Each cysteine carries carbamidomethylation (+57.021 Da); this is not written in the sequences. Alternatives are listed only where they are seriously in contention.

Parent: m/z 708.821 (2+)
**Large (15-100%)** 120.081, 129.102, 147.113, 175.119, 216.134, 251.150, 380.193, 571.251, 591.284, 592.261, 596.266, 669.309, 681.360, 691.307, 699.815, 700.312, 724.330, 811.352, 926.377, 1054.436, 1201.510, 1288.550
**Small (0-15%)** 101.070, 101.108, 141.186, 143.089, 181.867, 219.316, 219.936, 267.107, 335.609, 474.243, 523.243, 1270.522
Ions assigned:
ion	m/z
y1+ +R	175.119
y5+	523.243
y7+ +SN	724.330
y8+ +S	811.352
y9+ +D	926.377
y10+ +Q	1054.436
y11+ +F	1201.510
y12+ +S	1288.550
b2+ +KS	216.134
y11-H2O++	592.261
y12-H2O+	1270.522
b4-NH3+	474.243
a1+	101.108
precursor-H2O++	699.815
precursor-NH3++	700.312
immonium Q	101.070
immonium F	120.081
Best candidate: KSFQDSSNSSSSR (99%)
Formula: C55H89N19O25
Monoisotopic mass: 1415.6277 Da
Share of listed intensity explained: 59%
Cleavages seen: 8 of 12
From protein: PX domain-containing protein (AXG93_115s1410, A0A176W754)
Protein positions: 74-86
Species: Marchantia polymorpha
Neutral mass: 1415.627 Da

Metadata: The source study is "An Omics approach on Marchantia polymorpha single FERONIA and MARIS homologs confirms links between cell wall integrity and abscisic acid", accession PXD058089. Derived from Marchantia polymorpha. Recorded for this sample: run type: fraction series; material: thallus with rhizoids; pooled conditions: Tak-1, Tak-2, Mpfer-1, Mpmri-1; extract: strong cation exchange fractionation; fraction: SCX fraction 8. The enzyme used for digestion was trypsin. The instrument was Q Exactive Plus, and the fragmentation method was HCD.